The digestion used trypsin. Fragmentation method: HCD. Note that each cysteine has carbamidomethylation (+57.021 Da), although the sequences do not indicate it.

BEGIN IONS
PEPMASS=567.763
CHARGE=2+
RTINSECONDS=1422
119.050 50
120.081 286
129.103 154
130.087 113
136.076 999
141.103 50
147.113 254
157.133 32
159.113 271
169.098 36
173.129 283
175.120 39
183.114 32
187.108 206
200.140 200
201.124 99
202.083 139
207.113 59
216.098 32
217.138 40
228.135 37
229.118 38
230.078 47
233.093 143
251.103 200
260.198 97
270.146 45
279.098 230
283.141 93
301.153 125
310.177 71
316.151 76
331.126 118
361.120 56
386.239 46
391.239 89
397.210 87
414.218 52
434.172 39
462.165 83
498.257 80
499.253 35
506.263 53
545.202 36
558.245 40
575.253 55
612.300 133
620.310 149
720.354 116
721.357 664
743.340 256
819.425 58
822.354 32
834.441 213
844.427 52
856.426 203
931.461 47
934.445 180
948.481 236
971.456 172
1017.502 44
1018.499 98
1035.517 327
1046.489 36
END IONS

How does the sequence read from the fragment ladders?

Precursor at m/z 567.763 and 2+, hence neutral mass 1133.511 Da.

The y series goes from the C-terminus, and its starting value is water plus a proton (19.018):
y1 147.113: +128.095 = K
y2 310.177: +163.064 = Y
y3 397.210: +87.033 = S
y4 498.257: +101.047 = T
y5 612.300: +114.043 = N
y6 743.340: +131.040 = M
y7 856.426: +113.086 = L/I
y8 971.456: +115.030 = D
From the final y ion to the full peptide (MH+): 163.06 = Y

The matched sequence, YDIMNTSYK, has a theoretical mass of 1133.506 Da. The mass differences alone cannot distinguish L from I.

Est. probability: 99%
Ion assignments: y1-H2O = 129.103, y1-NH3 = 130.087, imm(Y) = 136.076, y1 = 147.113, a2 = 251.103, b2 = 279.098, y2 = 310.177, y3 = 397.210, internal MNTS = 434.172, y4 = 498.257, y5 = 612.300, y6 = 743.340, y7 = 856.426, y8 = 971.456
Probably co-isolated: VSNITNDMIK [z=2] - b2 = 187.108, y2 = 260.198, b3 = 301.153, y3 = 391.239, y4 = 506.263, y5 = 620.310, y6 = 721.357, y7 = 834.441, y8 = 948.481, y9 = 1035.517